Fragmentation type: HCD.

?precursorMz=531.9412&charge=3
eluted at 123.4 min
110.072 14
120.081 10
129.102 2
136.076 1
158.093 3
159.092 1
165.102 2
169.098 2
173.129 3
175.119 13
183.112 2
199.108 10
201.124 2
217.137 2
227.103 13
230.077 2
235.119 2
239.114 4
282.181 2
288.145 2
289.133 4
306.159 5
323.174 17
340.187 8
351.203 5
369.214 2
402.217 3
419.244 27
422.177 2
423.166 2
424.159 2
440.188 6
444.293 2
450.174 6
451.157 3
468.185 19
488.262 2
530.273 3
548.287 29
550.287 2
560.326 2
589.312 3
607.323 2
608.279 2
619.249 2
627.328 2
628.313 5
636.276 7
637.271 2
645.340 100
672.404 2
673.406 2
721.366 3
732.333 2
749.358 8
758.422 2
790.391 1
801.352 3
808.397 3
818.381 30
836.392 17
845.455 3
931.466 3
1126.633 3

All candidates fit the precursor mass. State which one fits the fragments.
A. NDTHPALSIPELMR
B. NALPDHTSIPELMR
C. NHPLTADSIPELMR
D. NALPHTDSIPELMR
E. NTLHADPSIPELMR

Selected: A, NDTHPALSIPELMR.

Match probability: 0.99
Interpreted peaks:
mz,ion
110.072,imm. H
158.093,y1-NH3+
169.098,int PA
173.129,int LS-CO
175.119,y1+
183.112,int LS-H2O
199.108,int PE-CO
201.124,int LS
227.103,int PE
230.077,b2+
235.119,int HP
239.114,int TH
282.181,int PAL
289.133,y2-NH3+
306.159,y2+
323.174,y5++
340.187,int IPE
369.214,int PALS
402.217,y3-NH3+
419.244,y3+
440.188,a4+
450.174,b4-H2O+
451.157,b4-NH3+
468.185,b4+
530.273,y4-H2O+
548.287,y4+
608.279,a6+
619.249,b6-NH3+
627.328,y5-H2O+
628.313,y5-NH3+
636.276,b6+
645.340,y5+
721.366,a7+
732.333,b7-NH3+
749.358,b7+
758.422,y6+
808.397,a8+
818.381,b8-H2O+
836.392,b8+
845.455,y7+
931.466,b9-H2O+
1126.633,y10+